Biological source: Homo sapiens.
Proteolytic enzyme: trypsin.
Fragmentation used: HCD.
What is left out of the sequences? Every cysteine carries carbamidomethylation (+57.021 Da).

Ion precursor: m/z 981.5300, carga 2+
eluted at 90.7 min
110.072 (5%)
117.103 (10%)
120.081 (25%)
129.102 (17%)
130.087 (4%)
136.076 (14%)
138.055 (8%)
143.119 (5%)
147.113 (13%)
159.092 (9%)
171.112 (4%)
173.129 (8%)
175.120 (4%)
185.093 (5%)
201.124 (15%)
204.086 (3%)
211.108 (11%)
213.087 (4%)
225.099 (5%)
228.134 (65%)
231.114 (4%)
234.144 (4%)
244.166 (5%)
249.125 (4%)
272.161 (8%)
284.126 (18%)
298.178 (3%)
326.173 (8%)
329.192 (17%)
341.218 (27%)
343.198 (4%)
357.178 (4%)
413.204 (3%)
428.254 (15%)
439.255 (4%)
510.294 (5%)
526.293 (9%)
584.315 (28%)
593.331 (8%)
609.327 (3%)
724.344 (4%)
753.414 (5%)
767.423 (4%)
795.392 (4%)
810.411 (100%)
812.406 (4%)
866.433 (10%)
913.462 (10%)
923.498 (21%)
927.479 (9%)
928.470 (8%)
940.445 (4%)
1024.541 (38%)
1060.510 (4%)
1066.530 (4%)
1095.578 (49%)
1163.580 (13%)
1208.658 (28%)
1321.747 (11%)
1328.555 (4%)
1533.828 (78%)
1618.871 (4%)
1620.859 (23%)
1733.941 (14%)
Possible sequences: {"VQLSPDLLATLPEPASPGR at M+1": "high"}
Modifications: none; Chemical formula: C87H145N23O28; Explained intensity: 68%; Cleavages seen: 12 of 18; Source protein: Hepatocyte growth factor activator serine protease (HGFAC, Q04756); Organism: Homo sapiens; Order not fixed by the main ion series: V1-Q2, P5-D6, P12-E13, P14-S16, P17-G18
Peak identities: {"175.120": "y_1", "329.192": "y_3", "584.315": "y_6", "810.411": "y_8", "923.498": "y_9", "1024.541": "y_10", "1095.578": "y_11", "1208.658": "y_12", "1321.747": "y_13", "1533.828": "y_15", "767.423": "y_15(2+)", "1620.859": "y_16", "1733.941": "y_17", "228.134": "b_2", "341.218": "b_3", "428.254": "b_4", "753.414": "b_7", "211.108": "b_2-NH3", "173.129": "int LS-CO", "185.093": "int SP", "201.124": "int LS", "213.087": "int PD", "298.178": "int LSP", "326.173": "int PDL", "413.204": "int LSPD", "439.255": "int PDLL", "510.294": "int PDLLA"}